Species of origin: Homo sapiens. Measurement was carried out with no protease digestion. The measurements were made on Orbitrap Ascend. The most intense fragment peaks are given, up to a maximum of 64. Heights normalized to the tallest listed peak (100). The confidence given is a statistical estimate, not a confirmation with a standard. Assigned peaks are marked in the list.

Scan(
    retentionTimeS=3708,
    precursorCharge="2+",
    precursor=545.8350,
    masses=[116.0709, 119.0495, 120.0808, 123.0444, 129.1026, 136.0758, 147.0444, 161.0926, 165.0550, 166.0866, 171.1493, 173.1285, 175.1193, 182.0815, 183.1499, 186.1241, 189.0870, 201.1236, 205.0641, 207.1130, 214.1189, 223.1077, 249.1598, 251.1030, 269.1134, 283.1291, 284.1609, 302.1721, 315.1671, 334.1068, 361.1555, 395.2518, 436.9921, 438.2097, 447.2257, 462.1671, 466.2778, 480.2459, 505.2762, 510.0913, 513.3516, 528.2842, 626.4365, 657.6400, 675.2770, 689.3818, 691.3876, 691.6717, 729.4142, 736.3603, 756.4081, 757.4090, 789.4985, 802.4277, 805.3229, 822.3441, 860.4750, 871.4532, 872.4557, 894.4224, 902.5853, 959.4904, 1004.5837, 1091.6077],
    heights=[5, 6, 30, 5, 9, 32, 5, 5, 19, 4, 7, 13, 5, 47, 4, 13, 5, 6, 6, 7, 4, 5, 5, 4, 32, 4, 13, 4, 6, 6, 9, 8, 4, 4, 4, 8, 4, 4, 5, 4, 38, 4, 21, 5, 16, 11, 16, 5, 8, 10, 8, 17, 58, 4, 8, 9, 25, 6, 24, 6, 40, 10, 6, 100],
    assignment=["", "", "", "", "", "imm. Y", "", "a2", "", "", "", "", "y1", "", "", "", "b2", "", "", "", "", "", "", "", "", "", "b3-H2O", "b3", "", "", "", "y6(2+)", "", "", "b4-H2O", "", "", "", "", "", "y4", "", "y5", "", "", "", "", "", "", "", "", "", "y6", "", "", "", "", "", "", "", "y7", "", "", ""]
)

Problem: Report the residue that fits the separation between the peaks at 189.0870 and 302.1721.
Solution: Observed 113.0851, residue mass 113.0841, matched to leucine or isoleucine (L/I).

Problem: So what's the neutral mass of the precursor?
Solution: By the relation M = (m/z − 1.00728) × 2, M is 1089.655 Da.

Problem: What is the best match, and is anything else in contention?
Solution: {"STIYLPLKR": "high, 99%"}

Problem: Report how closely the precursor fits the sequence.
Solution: Since the calculated m/z is 545.8346, the error works out to +0.7 ppm.